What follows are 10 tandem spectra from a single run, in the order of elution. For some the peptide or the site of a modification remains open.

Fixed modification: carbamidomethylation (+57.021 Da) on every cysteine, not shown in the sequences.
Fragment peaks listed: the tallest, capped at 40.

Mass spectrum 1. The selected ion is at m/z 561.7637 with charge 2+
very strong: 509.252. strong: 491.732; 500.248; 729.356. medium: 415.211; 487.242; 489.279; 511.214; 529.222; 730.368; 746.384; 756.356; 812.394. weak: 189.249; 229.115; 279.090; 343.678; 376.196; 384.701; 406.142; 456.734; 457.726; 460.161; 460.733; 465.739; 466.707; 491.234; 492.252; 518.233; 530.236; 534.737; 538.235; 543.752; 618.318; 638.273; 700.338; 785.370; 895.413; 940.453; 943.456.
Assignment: unidentified
Measured neutral mass: 1121.513 Da

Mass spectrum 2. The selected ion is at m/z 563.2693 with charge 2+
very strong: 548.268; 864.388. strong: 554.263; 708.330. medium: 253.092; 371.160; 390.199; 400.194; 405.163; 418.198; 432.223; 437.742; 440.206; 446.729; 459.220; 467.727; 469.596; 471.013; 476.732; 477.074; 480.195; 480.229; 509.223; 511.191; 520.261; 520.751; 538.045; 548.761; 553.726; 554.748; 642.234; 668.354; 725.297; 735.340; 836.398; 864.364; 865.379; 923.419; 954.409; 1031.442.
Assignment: SSSRGPYESR, 0.55 or something else, 0.45
Measured neutral mass: 1124.524 Da
Peak annotations:
  400.194 b4-H2O
  418.198 b4
  467.727 y8-NH3++
  554.263 y4
  554.748 parent-NH3++
  708.330 y6
  735.340 b7
  864.388 b8

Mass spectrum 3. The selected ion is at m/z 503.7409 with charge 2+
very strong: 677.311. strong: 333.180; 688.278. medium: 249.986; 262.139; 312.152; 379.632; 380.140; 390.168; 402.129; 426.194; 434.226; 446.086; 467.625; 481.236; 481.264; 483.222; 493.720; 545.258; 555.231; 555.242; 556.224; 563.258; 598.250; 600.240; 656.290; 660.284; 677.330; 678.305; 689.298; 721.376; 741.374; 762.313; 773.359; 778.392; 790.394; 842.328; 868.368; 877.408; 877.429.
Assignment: ESINETADK, 0.99
Mods: none | Formula: C40H67N11O19 | Measured neutral mass: 1005.467 Da
Peak annotations:
  262.139 y2
  312.152 b3-H2O
  333.180 y3
  426.194 b4-H2O
  434.226 y4
  545.258 y5-H2O
  555.242 b5-H2O
  556.224 b5-NH3
  563.258 y5
  656.290 b6-H2O
  660.284 y6-NH3
  677.311 y6
  773.359 y7-NH3
  790.394 y7
  877.429 y8

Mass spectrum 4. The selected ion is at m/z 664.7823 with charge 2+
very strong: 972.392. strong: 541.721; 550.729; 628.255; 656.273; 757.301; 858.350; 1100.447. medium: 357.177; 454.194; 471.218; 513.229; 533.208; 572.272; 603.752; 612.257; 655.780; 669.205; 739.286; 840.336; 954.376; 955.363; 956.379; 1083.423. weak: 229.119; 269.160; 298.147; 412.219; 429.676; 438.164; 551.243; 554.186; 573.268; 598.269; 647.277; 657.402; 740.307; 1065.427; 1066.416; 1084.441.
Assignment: unidentified
Measured neutral mass: 1327.550 Da

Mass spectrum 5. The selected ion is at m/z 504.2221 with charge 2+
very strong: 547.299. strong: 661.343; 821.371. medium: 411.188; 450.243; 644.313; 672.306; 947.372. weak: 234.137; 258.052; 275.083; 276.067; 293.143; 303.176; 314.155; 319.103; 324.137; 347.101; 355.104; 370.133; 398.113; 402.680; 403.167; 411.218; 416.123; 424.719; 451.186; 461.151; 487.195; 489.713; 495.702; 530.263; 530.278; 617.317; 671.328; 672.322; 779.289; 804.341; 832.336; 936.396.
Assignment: unidentified
Measured neutral mass: 1006.430 Da

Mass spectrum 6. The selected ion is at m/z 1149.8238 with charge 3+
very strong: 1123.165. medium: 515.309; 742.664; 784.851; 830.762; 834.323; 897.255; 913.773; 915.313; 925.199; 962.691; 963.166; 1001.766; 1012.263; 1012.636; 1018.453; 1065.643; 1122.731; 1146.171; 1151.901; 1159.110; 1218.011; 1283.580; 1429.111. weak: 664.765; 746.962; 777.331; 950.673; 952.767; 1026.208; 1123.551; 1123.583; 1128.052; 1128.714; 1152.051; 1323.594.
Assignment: unassigned
Measured neutral mass: 3446.450 Da

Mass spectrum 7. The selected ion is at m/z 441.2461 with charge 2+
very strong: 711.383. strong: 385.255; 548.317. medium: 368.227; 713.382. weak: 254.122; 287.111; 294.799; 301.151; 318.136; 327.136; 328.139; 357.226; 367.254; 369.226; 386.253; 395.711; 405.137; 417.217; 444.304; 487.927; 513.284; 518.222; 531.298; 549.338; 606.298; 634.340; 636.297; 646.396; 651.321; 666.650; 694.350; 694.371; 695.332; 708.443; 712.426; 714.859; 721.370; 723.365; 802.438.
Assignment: GIYYPIR, 0.70 or something else, 0.30
Measured neutral mass: 880.478 Da
Peak annotations:
  327.136 int. YY
  368.227 y3-NH3
  385.255 y3
  531.298 y4-NH3
  548.317 y4
  694.350 y5-NH3
  711.383 y5

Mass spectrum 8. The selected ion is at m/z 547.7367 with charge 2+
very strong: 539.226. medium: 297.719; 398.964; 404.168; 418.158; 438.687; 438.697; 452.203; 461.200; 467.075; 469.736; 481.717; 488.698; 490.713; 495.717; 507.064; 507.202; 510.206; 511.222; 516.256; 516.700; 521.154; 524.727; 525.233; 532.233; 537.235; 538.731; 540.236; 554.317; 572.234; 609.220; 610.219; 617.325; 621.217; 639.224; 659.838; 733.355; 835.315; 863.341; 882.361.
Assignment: unidentified
Measured neutral mass: 1093.459 Da

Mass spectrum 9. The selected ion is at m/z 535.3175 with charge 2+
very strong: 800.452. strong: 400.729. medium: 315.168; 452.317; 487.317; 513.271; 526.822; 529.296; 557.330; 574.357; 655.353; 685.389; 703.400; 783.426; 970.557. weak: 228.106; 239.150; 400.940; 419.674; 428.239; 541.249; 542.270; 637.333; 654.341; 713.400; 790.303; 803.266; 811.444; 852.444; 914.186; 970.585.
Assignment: VGIPESNLLK, 0.98
Mods: none | Formula: C48H84N12O15 | Measured neutral mass: 1068.620 Da
Peak annotations:
  315.168 int. SNL
  400.729 y7++
  557.330 y5-NH3
  574.357 y5
  685.389 y6-H2O
  703.400 y6
  783.426 y7-NH3
  800.452 y7
  970.557 y9

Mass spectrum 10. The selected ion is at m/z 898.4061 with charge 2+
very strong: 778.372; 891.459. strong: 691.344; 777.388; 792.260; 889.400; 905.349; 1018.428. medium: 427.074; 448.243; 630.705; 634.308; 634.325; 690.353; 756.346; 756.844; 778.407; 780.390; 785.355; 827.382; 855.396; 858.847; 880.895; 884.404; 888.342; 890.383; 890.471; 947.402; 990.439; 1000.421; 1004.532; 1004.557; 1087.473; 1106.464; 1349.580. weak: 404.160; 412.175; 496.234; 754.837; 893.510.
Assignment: no peptide assigned
Measured neutral mass: 1794.798 Da

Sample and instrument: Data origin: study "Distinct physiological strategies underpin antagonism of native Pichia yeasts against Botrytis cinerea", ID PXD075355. Species in the dataset: Pichia kudriavzevii and Pichia kluyveri. The sample: material: cells from culture; treatment: mono-culture. The peptides come from proteins digested with trypsin. Instrument = timsTOF Pro.